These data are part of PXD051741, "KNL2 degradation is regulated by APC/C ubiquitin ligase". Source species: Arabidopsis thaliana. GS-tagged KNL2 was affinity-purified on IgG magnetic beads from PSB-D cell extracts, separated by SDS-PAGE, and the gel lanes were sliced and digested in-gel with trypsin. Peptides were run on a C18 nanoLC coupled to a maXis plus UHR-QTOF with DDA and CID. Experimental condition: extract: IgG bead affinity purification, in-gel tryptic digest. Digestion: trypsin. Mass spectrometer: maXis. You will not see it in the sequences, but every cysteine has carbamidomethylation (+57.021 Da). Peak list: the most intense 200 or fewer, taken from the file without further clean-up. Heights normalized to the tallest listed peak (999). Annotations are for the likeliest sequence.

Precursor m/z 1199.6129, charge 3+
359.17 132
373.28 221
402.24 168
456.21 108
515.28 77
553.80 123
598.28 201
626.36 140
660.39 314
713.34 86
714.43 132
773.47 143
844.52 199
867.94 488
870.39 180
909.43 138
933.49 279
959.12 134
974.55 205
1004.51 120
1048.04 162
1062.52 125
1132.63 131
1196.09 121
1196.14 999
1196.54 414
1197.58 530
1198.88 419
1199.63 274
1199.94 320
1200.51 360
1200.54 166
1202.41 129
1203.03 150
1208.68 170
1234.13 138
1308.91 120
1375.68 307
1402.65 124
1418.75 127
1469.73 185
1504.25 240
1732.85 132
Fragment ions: 373.28 y3 +LLK, 660.39 y6 +SEA, 773.47 y7 +L, 844.52 y8 +A, 1375.68 y13, 1004.51 y18²⁺, 1048.04 y19²⁺ +S, 1208.68 b11, 933.49 b16²⁺, 867.94 b15-H2O²⁺, 1504.25 b27-NH3²⁺
Interpretation: TLSVLTHLTEIYMSYLNLEDEGTEALSEALLK (highly likely, 90%)
Mods: none
Error: -1.4 ppm
Bond coverage: 9 of 31
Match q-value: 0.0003
Stretches of unproven order: T1-I11, Y12-M13, Y15-L16, N17-E19, D20-E24, S27-A29, L30-K32